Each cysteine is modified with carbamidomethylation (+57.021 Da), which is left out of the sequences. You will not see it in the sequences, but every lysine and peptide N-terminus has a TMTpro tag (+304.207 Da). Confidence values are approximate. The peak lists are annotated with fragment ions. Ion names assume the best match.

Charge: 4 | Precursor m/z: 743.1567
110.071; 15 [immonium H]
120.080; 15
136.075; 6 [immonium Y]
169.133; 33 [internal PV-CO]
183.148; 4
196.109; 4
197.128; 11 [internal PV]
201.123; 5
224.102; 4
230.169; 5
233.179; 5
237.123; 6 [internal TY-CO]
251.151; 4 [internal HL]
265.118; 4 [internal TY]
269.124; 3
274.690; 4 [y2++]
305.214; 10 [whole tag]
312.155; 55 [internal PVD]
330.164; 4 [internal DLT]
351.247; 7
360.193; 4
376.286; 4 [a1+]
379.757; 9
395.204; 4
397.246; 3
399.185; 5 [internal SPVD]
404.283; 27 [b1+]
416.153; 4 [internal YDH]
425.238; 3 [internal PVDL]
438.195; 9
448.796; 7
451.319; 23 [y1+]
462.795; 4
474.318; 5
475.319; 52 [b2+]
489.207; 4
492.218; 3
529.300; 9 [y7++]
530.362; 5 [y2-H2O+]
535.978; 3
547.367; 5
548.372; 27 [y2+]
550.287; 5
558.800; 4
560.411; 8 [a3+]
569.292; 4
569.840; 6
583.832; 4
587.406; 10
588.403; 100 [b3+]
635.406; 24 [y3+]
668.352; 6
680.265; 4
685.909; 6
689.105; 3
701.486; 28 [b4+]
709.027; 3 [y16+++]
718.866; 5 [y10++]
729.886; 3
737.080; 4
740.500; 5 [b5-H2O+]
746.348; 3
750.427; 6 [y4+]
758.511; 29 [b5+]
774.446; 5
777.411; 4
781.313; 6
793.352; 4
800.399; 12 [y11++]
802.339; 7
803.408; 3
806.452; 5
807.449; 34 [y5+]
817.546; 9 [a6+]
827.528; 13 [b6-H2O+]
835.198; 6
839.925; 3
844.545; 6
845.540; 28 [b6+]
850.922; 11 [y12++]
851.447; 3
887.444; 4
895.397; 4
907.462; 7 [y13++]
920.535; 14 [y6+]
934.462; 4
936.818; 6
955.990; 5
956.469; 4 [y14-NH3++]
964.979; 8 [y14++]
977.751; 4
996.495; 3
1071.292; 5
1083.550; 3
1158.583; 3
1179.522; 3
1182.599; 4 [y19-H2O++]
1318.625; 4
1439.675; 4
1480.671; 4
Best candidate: VALIGSPVDLTYTYDHLGDSPK (confidence 0.99)
Monoisotopic mass: 2968.6043 Da
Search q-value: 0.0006
Neutral mass: 2968.598 Da
Order not fixed by the main ion series: P7-V8, T13-D15

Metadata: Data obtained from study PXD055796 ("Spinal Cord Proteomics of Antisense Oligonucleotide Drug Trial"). Sample from Homo sapiens. Recorded for this sample: run type: fraction series; material: spinal cord tissue; extract: high-pH reversed-phase peptide fraction; fraction: 06. The protease used was trypsin. MS2 spectra: HCD, acquired on Orbitrap Astral.